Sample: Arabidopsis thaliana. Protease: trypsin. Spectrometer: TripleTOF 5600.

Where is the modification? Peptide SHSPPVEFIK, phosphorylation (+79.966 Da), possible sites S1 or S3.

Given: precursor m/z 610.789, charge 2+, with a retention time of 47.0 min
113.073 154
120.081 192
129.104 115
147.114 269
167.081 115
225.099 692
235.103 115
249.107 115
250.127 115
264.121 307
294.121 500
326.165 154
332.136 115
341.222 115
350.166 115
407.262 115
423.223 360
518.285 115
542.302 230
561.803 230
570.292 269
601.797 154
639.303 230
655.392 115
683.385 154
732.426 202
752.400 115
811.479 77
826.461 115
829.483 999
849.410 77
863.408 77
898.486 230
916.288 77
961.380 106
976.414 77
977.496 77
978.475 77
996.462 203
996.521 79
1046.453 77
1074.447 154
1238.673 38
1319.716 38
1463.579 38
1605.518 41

Modification at S3 explains b2 at 225.099 and y8 at 996.462; modification at S1 does not. It is on S3, making the peptide SHS[Phospho]PPVEFIK.

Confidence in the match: 0.99
Labelled peaks: 829.483 (y7), 225.099 (b2), 294.121 (b3-H3PO4), 423.223 (int PPVE), 147.114 (y1), 570.292 (int PPVEF), 561.803 (precursor-H3PO4 2+), 898.486 (y8-H3PO4), 996.462 (y8), 732.426 (y6), 120.081 (imm F), 1074.447 (b9), 407.262 (y3), 518.285 (y9-H3PO4 2+), 961.380 (b8), 811.479 (y7-H2O), 863.408 (b8-H3PO4), 978.475 (y8-H2O)